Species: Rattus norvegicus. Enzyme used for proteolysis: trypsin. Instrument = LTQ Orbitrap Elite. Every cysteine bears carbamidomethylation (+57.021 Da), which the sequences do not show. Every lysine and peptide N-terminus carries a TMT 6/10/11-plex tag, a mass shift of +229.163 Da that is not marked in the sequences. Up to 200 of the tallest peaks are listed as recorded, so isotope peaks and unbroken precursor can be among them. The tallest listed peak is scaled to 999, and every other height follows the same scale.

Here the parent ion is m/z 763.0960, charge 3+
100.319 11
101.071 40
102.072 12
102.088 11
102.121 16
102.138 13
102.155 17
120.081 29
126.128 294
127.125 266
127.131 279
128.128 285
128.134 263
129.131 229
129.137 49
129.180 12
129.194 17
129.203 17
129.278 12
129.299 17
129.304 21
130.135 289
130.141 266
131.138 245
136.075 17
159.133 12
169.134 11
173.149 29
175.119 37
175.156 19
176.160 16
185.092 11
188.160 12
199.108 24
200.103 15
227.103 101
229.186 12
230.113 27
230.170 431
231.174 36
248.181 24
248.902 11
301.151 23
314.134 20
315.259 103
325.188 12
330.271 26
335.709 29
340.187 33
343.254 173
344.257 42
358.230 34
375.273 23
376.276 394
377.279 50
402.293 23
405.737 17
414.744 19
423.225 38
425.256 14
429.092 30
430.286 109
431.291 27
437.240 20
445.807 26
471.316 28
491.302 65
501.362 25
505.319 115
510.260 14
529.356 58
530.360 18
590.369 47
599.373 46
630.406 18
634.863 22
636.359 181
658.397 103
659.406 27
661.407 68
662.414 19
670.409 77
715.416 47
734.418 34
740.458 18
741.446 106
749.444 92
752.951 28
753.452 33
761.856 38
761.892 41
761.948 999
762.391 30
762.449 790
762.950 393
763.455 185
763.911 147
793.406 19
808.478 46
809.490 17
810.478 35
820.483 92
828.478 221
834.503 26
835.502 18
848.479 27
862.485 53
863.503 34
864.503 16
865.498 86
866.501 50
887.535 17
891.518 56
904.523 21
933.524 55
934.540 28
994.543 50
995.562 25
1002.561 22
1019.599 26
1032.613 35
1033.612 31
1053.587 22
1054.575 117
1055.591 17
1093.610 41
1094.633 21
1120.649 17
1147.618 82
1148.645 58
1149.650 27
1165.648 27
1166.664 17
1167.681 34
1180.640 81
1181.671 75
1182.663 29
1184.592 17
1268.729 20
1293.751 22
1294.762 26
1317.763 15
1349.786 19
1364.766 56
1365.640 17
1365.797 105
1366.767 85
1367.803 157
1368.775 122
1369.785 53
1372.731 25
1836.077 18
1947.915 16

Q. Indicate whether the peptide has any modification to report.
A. The answer is no.

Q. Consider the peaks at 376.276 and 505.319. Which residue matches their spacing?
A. For a gap of 129.043, the match is glutamate (E), with residue mass 129.043.

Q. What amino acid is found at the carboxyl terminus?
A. The residue is lysine (K).

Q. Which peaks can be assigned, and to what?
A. 101.071 Q immonium | 126.128 tag reporter | 127.125 tag reporter | 127.131 tag reporter | 128.128 tag reporter | 128.134 tag reporter | 129.131 tag reporter | 129.137 tag reporter | 130.135 tag reporter | 130.141 tag reporter | 131.138 tag reporter | 230.113 int(AAS) | 230.170 whole tag | 231.174 whole tag isotope | 301.151 int(TQA) | 314.134 int(SPE) | 340.187 int(PEL) | 358.230 b1 | 376.276 y1 | 377.279 y1 isotope | 471.316 b2 | 505.319 y2 | 599.373 b3 | 636.359 y3 | 670.409 b4 | 741.446 b5 | 749.444 y4 | 820.483 y5 | 828.478 b6 | 891.518 y6 | 1054.575 b8

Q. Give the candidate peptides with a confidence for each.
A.
1) QLQAASPELTQAALMEK	almost certain

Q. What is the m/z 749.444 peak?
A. The peak at m/z 749.444 comes from y4, that is, the last 4 residues (LMEK), charge 1+.

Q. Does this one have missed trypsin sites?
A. No, none.

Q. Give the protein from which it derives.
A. Aromatic-L-amino-acid decarboxylase (Ddc, P14173), residues 166 to 182; number of other genes with the same peptide: 1.

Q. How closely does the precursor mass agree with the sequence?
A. The deviation from the calculated m/z of 763.0959 is +0.1 ppm.